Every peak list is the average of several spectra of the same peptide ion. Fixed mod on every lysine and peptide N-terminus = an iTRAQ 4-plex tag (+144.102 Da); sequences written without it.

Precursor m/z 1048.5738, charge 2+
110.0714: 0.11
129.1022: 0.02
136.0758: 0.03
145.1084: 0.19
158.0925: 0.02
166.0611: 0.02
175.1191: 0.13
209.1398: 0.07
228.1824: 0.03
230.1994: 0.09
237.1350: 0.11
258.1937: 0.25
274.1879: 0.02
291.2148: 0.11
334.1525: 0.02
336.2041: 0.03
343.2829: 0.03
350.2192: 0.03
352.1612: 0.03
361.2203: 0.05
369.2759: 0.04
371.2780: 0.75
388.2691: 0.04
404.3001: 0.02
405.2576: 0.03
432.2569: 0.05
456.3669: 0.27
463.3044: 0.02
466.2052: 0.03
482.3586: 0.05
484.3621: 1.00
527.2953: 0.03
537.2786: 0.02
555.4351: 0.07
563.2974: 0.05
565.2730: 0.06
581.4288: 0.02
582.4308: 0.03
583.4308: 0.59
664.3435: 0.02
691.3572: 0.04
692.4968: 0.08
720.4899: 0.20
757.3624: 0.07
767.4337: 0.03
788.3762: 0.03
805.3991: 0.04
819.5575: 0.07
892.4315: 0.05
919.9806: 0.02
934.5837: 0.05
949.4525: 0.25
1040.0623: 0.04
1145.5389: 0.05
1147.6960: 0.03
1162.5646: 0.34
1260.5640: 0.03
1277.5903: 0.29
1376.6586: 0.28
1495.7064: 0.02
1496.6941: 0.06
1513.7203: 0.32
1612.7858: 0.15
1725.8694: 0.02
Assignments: [(110.0714, "H immonium"), (145.1084, "whole tag"), (158.0925, "y(1)-NH3"), (175.1191, "y(1)"), (209.1398, "int(VH-CO)"), (230.1994, "a(1)"), (237.1350, "int(VH)"), (258.1937, "b(1)"), (274.1879, "y(2)"), (336.2041, "int(VHV)"), (343.2829, "a(2)"), (350.2192, "int(IVH)"), (352.1612, "int(HVD)"), (361.2203, "y(3)"), (371.2780, "b(2)"), (432.2569, "y(4)"), (456.3669, "a(3)"), (463.3044, "int(LIVH)"), (466.2052, "int(HVDN)"), (484.3621, "b(3)"), (555.4351, "a(4)"), (563.2974, "y(5)"), (583.4308, "b(4)"), (691.3572, "y(6)"), (692.4968, "a(5)"), (720.4899, "b(5)"), (757.3624, "y(14)^2"), (767.4337, "b(13)^2"), (788.3762, "y(7)-NH3"), (805.3991, "y(7)"), (819.5575, "b(6)"), (892.4315, "y(8)"), (919.9806, "y(17)^2"), (934.5837, "b(7)"), (949.4525, "y(9)"), (1040.0623, "precursor-NH3^2"), (1145.5389, "y(11)-NH3"), (1147.6960, "b(9)"), (1162.5646, "y(11)"), (1260.5640, "y(12)-NH3"), (1277.5903, "y(12)"), (1376.6586, "y(13)"), (1495.7064, "y(14)-H2O"), (1496.6941, "y(14)-NH3"), (1513.7203, "y(14)"), (1612.7858, "y(15)"), (1725.8694, "y(16)")]
Best hit: ILIVHVDNVGSNQMASVR [0.99]
Calculated monoisotopic mass: 2095.1330 Da
Matched intensity: 92%
Backbone bonds with an ion: 16 of 17

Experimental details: Sample from Plasmodium falciparum. Spectra were acquired by HCD fragmentation.